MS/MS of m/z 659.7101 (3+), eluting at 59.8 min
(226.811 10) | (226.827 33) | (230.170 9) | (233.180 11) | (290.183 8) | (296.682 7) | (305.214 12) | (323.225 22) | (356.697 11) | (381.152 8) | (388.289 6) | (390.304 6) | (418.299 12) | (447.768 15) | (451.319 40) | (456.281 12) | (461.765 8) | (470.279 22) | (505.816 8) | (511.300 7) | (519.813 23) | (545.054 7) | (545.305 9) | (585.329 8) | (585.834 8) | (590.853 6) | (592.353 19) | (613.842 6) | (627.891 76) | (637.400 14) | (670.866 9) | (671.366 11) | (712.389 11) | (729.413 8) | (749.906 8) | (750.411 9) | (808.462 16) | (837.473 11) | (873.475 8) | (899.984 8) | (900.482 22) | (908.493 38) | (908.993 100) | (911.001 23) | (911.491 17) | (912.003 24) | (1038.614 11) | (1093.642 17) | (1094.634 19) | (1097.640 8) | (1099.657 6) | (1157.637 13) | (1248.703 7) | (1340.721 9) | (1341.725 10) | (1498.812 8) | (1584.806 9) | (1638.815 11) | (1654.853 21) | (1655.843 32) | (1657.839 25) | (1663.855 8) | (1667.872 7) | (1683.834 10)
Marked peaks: y1 +K(tmtpro) (451.319), y2 +W (637.400), y4 +GN (808.462), y8 (1248.703), b2 +(tmtpro)-MR (592.353), b2++ (296.682), b3 +H (729.413), b5++ +PL (470.279), b6 +V (1038.614), b6++ (519.813), b7++ +M (585.329), b8++ +G (613.842), b9 +N (1340.721), b9++ (670.866), b3-NH3 (712.389), b3-NH3++ (356.697), b5-NH3++ (461.765), b6-NH3++ (511.300), whole tag (305.214), b7++ iso1 (585.834), b9++ iso1 (671.366), b9 iso1 (1341.725)
Likeliest peptide: (tmtpro)-MRHPLVMGNWK(tmtpro) (prob. 0.99)
Modified residues: a TMTpro tag on the N-terminus and a TMTpro tag on K11 | Molecular formula: C77[13C]14H147N21[15N]4O19S2 | Observed mass: 1976.108 Da

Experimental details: Proteolysis was carried out with trypsin. Acquisition was done on Orbitrap Fusion Lumos.